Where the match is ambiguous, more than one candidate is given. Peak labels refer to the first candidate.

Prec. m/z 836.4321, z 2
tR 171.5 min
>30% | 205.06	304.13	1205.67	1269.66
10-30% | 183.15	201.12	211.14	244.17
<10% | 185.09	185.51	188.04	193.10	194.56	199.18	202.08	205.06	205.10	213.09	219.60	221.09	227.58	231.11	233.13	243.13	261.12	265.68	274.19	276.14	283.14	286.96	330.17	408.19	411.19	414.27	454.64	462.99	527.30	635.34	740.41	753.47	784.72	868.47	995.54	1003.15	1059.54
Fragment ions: 1269.66 = y10 | 635.34 = y10^2 | 205.06 = b2 | 304.13 = b3 | 1205.67 = y10-CH4SO | 276.14 = a3
Suggested sequence: GM[Oxidation]VVPITM[Oxidation]LFQFTR
Est. probability: 90%
Other possibilities: none close
Modifications: oxidation on M2 and oxidation on M8
Calculated monoisotopic mass: 1670.8524 Da
Matched intensity: 50%
Bond coverage: 3 of 13
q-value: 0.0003
Organism: Chlorobaculum tepidum
Precursor neutral mass: 1670.850 Da

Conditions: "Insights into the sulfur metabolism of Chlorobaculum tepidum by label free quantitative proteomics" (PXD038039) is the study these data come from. Taxon: Chlorobaculum tepidum TLS. Conditions of this sample: material: whole cell lysate; time: 40 hours post incubation. Proteolytic enzyme: trypsin. These are HCD spectra.